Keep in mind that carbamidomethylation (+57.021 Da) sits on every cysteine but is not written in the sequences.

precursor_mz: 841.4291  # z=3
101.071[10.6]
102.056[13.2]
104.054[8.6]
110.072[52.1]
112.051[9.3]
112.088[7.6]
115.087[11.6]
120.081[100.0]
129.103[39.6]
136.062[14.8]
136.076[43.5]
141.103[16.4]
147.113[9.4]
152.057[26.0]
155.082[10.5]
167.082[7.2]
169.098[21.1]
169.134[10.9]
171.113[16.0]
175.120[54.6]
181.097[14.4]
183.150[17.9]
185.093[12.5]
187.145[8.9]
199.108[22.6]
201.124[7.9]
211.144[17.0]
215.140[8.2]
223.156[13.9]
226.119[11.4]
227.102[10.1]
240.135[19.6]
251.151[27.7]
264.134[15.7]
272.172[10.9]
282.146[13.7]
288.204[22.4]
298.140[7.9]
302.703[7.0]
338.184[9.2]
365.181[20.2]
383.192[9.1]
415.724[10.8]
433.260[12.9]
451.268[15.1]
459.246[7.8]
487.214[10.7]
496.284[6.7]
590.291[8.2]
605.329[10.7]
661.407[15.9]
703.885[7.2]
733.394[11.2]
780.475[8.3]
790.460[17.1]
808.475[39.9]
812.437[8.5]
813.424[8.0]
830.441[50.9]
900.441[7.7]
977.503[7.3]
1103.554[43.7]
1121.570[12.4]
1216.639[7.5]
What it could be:
1. HLSLPLFPTTTIGS[Phospho]FPQTSEIR (confidence 0.60)
2. HLSLPLFPTTT[Phospho]IGSFPQTSEIR (confidence 0.15)
3. HLSLPLFPTT[Phospho]TIGSFPQTSEIR (confidence 0.10)
4. HLSLPLFPT[Phospho]TTIGSFPQTSEIR (confidence 0.10)
Measured neutral mass: 2521.265 Da
Marked peaks for the leading candidate:
* 175.12 = y1
* 288.20 = y2
* 605.33 = y5
* 733.39 = y6
* 830.44 = y7
* 415.72 = y7 2+
* 977.50 = y8
* 251.15 = b2
* 338.18 = b3
* 451.27 = b4
* 661.41 = b6
* 808.48 = b7
* 812.44 = y7-H2O
* 1103.55 = y10-H3PO4
* 1216.64 = y11-H3PO4
* 433.26 = b4-H2O
* 790.46 = b7-H2O
* 223.16 = a2
* 780.48 = a7
* 171.11 = IG internal
* 181.10 = PT-H2O internal
* 183.15 = LP-CO internal
* 187.15 = TI-CO internal
* 199.11 = PT internal
* 201.12 = LS internal
* 211.14 = LP internal
* 215.14 = TI internal
* 226.12 = PQ internal
* 101.07 = immonium Q
* 102.06 = immonium E
* 110.07 = immonium H
* 112.09 = immonium R-NH3
* 120.08 = immonium F

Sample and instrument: Sample origin: Neurospora crassa. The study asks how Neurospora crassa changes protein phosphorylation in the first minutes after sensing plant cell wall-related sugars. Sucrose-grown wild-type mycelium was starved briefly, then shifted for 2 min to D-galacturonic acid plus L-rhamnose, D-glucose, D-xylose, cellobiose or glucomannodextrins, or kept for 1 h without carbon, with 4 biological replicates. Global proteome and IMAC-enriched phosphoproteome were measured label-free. Sample conditions: strain: FGSC 2489; genotype: wild type; medium: Vogel's salts, pre-grown on 2% sucrose; treatment: cellobiose; dose: 0.5%; time: 2 minute; extract: IMAC phosphopeptide enrichment. Instrument used: Q Exactive.